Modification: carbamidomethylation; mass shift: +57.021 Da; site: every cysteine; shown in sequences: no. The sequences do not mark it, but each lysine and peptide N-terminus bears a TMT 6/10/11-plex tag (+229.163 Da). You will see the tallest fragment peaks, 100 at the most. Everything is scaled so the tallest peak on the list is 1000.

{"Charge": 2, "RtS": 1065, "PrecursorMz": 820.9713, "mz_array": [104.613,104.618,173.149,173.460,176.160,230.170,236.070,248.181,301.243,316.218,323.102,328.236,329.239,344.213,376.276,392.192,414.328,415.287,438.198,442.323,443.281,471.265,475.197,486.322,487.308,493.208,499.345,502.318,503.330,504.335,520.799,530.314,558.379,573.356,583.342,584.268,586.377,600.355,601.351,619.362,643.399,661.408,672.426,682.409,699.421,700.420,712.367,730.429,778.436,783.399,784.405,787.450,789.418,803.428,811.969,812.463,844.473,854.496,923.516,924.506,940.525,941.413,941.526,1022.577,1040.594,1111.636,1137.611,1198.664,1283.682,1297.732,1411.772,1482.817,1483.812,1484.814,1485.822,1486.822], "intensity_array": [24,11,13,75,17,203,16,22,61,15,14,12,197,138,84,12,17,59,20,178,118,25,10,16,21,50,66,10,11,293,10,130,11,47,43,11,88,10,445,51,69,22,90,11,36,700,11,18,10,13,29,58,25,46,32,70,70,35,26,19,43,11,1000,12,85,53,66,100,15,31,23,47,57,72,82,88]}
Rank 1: NVSAVPGPADQK
Estimated probability: 0.99
Next best: nothing close
PTMs: only the fixed ones | Theoretical neutral mass: 1639.9299 Da | Precursor mass error: -1.1 ppm | Explained intensity: 72% | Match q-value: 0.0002 | Source protein: Centrosome-associated protein ALMS1 (ALMS1, Q8TCU4) | Organism: Homo sapiens | Order taken from the database: P8-A9
Peak annotations: [(230.17, "cleaved tag"), (316.22, "a1"), (344.21, "b1"), (376.28, "y1"), (415.29, "a2"), (438.20, "int. PGPAD"), (443.28, "b2"), (471.27, "y7^2"), (486.32, "y2-H2O"), (487.31, "y2-NH3"), (502.32, "a3"), (504.34, "y2"), (520.80, "y8^2"), (530.31, "b3"), (573.36, "a4"), (583.34, "b4-H2O"), (601.35, "b4"), (619.36, "y3"), (672.43, "a5"), (682.41, "b5-H2O"), (700.42, "b5"), (787.45, "y5"), (811.97, "p-H2O^2"), (812.46, "p-NH3^2"), (844.47, "y6"), (854.50, "b7"), (923.52, "y7-H2O"), (924.51, "y7-NH3"), (941.53, "y7"), (1022.58, "b9"), (1040.59, "y8"), (1111.64, "y9"), (1137.61, "b10"), (1198.66, "y10"), (1297.73, "y11")]

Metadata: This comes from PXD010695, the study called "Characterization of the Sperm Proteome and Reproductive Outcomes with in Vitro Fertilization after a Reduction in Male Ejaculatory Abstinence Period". The sample is from Homo sapiens. Conditions of this sample: material: sperm from semen; clinical group: normal. The digest was prepared with trypsin. The instrument in this experiment was Orbitrap Fusion; ions were fragmented by HCD.